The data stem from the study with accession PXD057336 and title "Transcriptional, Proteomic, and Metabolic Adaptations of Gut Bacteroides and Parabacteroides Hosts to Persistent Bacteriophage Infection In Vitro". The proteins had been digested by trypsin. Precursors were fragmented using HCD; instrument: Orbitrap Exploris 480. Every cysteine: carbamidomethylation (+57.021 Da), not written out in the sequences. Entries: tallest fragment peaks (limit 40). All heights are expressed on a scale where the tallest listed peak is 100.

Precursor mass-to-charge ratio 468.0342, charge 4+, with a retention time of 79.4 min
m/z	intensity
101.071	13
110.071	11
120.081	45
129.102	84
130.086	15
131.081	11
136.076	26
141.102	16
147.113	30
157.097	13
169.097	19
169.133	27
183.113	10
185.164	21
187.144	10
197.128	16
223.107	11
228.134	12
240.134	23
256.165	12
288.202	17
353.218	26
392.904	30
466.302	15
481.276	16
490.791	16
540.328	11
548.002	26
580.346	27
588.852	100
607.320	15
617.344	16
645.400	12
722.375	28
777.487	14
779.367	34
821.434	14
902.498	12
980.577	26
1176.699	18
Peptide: GAVPAALIPVSIKDYVKK
Match confidence: high, 90%
PTMs: none; Calculated mass: 1868.1135 Da; Mass error: -3.1 ppm; Share of listed intensity explained: 67%; Backbone bonds with an ion: 6 of 17; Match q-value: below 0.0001; Protein: Putative beta-lactamase-inhibitor-like PepSY-like domain-containing protein (DW712_03975, A0A412PG18); Location: 88-105; Protein's organism: Bacteroides intestinalis
Annotation:
101.071	13	a2
110.071	11	n/a
120.081	45	n/a
129.102	84	y1-H2O
130.086	15	y1-NH3
131.081	11	n/a
136.076	26	Imm-Y
141.102	16	int(PA-CO)
147.113	30	y1
157.097	13	n/a
169.097	19	int(PA)
169.133	27	int(VP-CO)
183.113	10	n/a
185.164	21	n/a
187.144	10	n/a
197.128	16	int(VP)
223.107	11	n/a
228.134	12	b3
240.134	23	int(PAA)
256.165	12	int(AAL)
288.202	17	n/a
353.218	26	int(PAAL)
392.904	30	y10^3+
466.302	15	int(PAALI)
481.276	16	n/a
490.791	16	y8^2+
540.328	11	y9^2+
548.002	26	y15^3+
580.346	27	b7
588.852	100	y10^2+
607.320	15	n/a
617.344	16	n/a
645.400	12	y11^2+
722.375	28	n/a
777.487	14	n/a
779.367	34	n/a
821.434	14	n/a
902.498	12	n/a
980.577	26	y8
1176.699	18	y10